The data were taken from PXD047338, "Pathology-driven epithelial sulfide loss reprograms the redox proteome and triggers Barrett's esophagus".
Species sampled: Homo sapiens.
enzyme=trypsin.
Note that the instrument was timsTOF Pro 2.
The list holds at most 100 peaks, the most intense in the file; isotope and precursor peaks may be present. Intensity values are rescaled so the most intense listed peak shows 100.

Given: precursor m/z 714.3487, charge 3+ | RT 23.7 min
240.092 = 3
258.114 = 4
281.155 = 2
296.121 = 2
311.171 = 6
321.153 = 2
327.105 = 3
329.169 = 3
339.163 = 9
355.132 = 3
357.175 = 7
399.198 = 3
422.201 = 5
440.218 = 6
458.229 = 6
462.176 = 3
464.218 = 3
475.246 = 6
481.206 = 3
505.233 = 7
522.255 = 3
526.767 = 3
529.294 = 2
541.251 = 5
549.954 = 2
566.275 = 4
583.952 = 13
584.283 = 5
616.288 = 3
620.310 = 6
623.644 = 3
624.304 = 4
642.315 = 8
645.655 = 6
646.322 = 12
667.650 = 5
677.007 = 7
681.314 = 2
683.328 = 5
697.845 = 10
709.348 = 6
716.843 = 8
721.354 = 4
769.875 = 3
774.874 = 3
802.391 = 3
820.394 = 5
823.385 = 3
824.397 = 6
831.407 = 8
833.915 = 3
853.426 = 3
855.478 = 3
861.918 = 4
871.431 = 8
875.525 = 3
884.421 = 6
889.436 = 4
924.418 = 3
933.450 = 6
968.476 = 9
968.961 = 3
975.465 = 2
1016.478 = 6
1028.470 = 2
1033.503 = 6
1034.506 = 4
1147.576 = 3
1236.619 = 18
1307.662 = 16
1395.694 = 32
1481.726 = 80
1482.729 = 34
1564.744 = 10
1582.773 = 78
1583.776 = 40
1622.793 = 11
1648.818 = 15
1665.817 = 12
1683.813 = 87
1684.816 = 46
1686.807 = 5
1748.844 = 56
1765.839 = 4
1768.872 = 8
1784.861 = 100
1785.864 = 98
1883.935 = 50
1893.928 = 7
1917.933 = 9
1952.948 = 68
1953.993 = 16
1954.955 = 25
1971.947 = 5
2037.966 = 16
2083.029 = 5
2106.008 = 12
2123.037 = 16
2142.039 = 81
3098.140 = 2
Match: ST[Dehydrated]SVTTTSSASVTTTSNASGRR, 0.15; STS[Dehydrated]VTTTSSASVTTTSNASGRR, 0.10; S[Dehydrated]TSVTTTSSASVTTTSNASGRR, 0.10
The doubt is over which residue is modified.
Annotated peaks (top candidate):
  339.163 b4-H2O
  357.175 b4
  440.218 b5-H2O
  458.229 b5
  475.246 y9^2
  529.294 y5-NH3
  541.251 b6-H2O
  642.315 b7-H2O
  697.845 y14^2
  831.407 y8-NH3
  833.915 y17-NH3^2
  884.421 y18-NH3^2
  933.450 y19-H2O^2
  975.465 b21-NH3^2
  1033.503 y10-NH3
  1034.506 y10-NH3 iso1
  1236.619 y12
  1307.662 y13
  1481.726 b16
  1482.729 b16 iso1
  1564.744 y16-H2O
  1582.773 y16
  1583.776 y16 iso1
  1665.817 y17-H2O
  1683.813 y17
  1684.816 y17 iso1
  1784.861 y18
  1785.864 y18 iso1
  1883.935 y19
  1952.948 y20-H2O